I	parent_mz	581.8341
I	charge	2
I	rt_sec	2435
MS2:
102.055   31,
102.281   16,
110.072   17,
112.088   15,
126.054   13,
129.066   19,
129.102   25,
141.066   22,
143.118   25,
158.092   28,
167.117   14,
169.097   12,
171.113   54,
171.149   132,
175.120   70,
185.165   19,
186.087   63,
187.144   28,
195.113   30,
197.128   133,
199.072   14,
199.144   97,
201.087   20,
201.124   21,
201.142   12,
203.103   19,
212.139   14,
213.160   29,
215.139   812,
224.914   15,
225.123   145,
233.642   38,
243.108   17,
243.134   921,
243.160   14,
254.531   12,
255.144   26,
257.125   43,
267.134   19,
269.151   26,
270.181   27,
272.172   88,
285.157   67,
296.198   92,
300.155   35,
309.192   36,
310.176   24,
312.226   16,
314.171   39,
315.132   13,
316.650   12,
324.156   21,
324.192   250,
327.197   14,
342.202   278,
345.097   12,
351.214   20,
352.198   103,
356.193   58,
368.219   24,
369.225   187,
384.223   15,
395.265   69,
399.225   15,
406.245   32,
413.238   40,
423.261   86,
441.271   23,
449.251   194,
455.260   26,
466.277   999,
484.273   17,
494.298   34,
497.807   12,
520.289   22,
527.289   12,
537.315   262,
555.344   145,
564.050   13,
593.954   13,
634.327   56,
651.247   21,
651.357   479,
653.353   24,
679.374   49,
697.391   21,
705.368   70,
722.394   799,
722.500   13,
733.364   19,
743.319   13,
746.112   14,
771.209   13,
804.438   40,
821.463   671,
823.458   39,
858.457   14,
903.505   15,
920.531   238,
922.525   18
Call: ELVVANAPPPR (0.99)
Molecular formula: C52H87N15O15
Calculated mass: 1161.6506 Da
Bond coverage: 9 of 10
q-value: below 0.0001
Observed mass: 1161.654 Da
Residues the ladder does not order: E1-L2
Fragment matches: [(466.277, "y4"), (243.134, "b2"), (215.139, "a2"), (722.394, "y7"), (821.463, "y8"), (651.357, "y6"), (342.202, "b3"), (537.315, "y5"), (324.192, "b3-18"), (920.531, "y9"), (449.251, "y4-17"), (369.225, "y3"), (225.123, "b2-18"), (171.149, "internal VV-28"), (352.198, "y3-17"), (199.144, "internal VV"), (272.172, "y2"), (423.261, "b4-18"), (175.120, "y1"), (705.368, "y7-17"), (285.157, "internal VAN"), (186.087, "internal AN"), (356.193, "internal VANA"), (634.327, "y6-17"), (171.113, "internal VA"), (679.374, "b7-18"), (257.125, "internal ANA"), (804.438, "y8-17"), (494.298, "b5-18"), (102.055, "a1"), (195.113, "internal PP"), (213.160, "internal LV"), (158.092, "y1-17"), (270.181, "internal VVA"), (255.144, "y2-17"), (143.118, "internal VA-28"), (441.271, "b4"), (520.289, "y5-17"), (697.391, "b7"), (351.214, "y3-18"), (185.165, "internal LV-28"), (312.226, "internal LVV"), (903.505, "y9-17"), (384.223, "internal VVAN"), (112.088, "immonium R-17"), (167.117, "internal PP-28"), (169.097, "internal AP")]

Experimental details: Sample from Chlamydomonas reinhardtii. Experimental condition: strain: 21gr (CC-1690, mt+); genotype: wild type; material: cilia. Digestion protease: trypsin. The measurements used Q Exactive HF as the mass spectrometer and HCD for fragmentation.